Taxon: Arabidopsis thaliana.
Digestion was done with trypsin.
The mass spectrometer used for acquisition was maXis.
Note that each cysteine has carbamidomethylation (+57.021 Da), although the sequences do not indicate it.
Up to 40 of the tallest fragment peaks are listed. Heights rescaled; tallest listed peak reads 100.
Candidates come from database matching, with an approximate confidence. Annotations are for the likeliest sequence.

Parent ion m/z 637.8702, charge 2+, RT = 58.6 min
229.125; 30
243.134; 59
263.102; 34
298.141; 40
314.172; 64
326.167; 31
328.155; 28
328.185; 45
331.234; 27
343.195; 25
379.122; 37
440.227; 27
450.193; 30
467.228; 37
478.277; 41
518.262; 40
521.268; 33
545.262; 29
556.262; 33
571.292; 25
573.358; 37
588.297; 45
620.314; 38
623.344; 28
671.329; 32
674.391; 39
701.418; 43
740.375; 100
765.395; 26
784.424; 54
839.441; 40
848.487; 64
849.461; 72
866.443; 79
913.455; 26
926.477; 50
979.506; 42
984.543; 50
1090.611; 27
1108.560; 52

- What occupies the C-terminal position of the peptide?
  K (lysine).

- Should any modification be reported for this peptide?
  None to report.

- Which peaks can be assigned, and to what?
  331.234 y3 +ALK; 573.358 y5 +EI; 701.418 y6 +Q; 848.487 y7 +F; 1090.611 y9 +EL; 314.172 b3 +LAE

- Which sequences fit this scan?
  LAELFQEIALK
How sure: confident

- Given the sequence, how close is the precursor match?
  Taking 637.8714 as the calculated m/z, the error equals -1.8 ppm.